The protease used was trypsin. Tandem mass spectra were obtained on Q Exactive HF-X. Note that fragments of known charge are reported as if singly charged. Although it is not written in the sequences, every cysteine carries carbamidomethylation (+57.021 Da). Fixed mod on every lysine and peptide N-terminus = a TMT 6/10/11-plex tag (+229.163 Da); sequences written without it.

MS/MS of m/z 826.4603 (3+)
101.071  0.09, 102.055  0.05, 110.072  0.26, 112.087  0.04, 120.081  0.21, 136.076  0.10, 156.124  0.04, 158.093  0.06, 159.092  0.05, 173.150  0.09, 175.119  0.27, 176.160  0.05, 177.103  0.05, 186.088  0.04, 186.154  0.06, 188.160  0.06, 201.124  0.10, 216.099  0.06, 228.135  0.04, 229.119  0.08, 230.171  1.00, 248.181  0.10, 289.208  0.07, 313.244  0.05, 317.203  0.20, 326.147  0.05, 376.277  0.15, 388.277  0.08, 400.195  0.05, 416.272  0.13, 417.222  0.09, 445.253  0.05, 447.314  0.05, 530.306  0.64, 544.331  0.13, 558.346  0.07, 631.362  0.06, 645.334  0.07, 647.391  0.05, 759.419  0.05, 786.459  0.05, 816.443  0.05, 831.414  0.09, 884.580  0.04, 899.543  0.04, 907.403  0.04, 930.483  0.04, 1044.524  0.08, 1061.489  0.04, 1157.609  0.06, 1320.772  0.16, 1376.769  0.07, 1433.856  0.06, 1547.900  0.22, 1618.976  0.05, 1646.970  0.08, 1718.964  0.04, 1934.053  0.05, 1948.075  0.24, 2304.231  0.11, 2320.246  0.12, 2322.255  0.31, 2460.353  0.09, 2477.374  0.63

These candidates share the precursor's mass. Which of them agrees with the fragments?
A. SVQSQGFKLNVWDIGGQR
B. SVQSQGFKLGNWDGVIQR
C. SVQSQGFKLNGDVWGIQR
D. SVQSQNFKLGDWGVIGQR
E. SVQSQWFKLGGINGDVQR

Choice A, SVQSQGFKLNVWDIGGQR. The b and y ion matches total 21 for A, 13 for B, 15 for C, 10 for D and 8 for E.

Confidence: very high
Explained peaks:
101.071 Q immonium
112.087 R-NH3 immonium
120.081 F immonium
158.093 y1-NH3
159.092 W immonium
175.119 y1
186.088 internal QG
201.124 internal DI-CO
216.099 internal QS
228.135 internal VQ
229.119 internal DI
230.171 tag ion
289.208 a1
317.203 b1
388.277 a2
400.195 y4-NH3
416.272 b2
417.222 y4
530.306 y5
544.331 b3
631.362 b4
645.334 y6
759.419 b5
816.443 b6
831.414 y7
930.483 y8
1044.524 y9
1157.609 y10
1320.772 b8
1433.856 b9
1547.900 b10
1618.976 a11
1646.970 b11
1718.964 y13
1934.053 y15
1948.075 b13
2477.374 p